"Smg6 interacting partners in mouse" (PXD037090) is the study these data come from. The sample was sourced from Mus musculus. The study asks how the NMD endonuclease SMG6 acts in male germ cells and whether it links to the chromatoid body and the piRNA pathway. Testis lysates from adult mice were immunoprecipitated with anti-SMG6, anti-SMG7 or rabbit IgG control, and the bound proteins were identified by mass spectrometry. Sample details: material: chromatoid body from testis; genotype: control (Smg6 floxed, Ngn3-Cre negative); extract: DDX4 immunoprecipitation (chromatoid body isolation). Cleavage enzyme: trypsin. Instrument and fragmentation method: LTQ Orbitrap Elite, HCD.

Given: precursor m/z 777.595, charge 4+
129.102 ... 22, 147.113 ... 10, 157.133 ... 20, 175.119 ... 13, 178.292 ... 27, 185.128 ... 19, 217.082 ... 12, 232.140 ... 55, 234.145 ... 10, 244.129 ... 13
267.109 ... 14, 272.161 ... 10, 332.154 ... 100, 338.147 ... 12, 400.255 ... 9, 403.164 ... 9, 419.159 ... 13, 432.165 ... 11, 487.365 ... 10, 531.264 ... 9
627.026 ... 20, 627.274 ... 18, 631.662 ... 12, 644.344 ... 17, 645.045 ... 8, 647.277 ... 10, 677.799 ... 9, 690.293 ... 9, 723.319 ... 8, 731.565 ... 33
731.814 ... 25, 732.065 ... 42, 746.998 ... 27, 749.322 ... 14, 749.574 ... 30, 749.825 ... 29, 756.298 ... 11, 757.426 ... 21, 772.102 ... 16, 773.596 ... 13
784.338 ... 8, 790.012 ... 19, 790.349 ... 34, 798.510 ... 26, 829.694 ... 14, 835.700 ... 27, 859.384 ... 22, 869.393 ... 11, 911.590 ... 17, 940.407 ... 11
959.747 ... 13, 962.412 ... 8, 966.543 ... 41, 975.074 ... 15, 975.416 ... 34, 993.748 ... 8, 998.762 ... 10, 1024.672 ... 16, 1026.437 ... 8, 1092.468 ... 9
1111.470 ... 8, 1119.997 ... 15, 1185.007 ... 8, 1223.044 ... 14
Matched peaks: 175.119 y1 +R, 232.140 y2 +G, 332.154 y5++ +C[Carbamidomethyl]RD, 647.277 y17+++, 690.293 y18+++ +E, 723.319 y19+++ +V, 1119.997 y20++ +A, 746.998 y20+++, 790.012 y21+++ +E, 835.700 y22+++ +H, 859.384 y23+++ +A, 975.074 y26+++ +SEM, 731.565 y26++++, 998.762 y27+++ +A, 749.322 y27++++, 185.128 b2 +IA, 272.161 b3 +S, 869.393 b8, 940.407 b9 +A, 1223.044 b23++, 1026.437 y18-NH3++, 1111.470 y20-NH3++, 157.133 a2, 338.147 int(AHE), 419.159 int(ASEM), 432.165 int(DC[Carbamidomethyl]R), 731.814 y26++++ isotope, 732.065 y26++++ 2nd isotope, 749.574 y27++++ isotope, 749.825 y27++++ 2nd isotope, 790.349 y21+++ isotope, 975.416 y26+++ isotope
Putative peptide: IASEMAHEAVELTSSEMRGNGEDC[Carbamidomethyl]RDGR
Confidence: 0.90
Modifications: carbamidomethylation on C24 | Theoretical neutral mass: 3106.3502 Da | Matched intensity: 61% | Bonds covered: 13 of 27 | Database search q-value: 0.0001 | From protein: A-kinase anchor protein 4 (Akap4, Q60662) | Taxon: Mus musculus | Order not fixed by the main ion series: E4-M5, L12-D23, C24-D26